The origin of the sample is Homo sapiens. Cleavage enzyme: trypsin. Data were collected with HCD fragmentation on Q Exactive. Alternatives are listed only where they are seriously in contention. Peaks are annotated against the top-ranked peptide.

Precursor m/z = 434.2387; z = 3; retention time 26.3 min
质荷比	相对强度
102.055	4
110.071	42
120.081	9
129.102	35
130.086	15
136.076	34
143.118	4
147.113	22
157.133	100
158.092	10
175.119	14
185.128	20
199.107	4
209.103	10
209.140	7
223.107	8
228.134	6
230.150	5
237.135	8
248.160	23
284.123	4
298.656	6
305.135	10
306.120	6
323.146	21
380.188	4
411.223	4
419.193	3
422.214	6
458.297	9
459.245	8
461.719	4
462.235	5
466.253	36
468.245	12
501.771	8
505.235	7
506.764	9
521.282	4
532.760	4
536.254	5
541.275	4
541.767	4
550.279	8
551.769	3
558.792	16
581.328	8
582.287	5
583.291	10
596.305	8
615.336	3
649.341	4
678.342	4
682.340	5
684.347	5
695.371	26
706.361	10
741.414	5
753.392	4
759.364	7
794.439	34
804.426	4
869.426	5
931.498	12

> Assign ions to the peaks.
147.11  y1+
248.16  y2+
411.22  y3+
468.25  y4+
581.33  y5+
695.37  y6+
794.44  y7+
931.50  y8+
466.25  y8++
501.77  y9++
558.79  y10++
615.34  y11++
185.13  b2+
129.10  y1-H2O+
130.09  y1-NH3+
230.15  y2-H2O+
678.34  y6-NH3+
550.28  y10-NH3++
157.13  a2+
209.10  int AH
209.14  int HV-CO
228.13  int IN
237.14  int HV
323.15  int NAH
422.21  int NAHV
110.07  imm H
136.08  imm Y

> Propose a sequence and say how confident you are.
AINAHVNLGYTK
Match confidence: 99%

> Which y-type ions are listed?
y1, y2, y3, y4, y5, y6, y7, y8, y9, y10 and y11.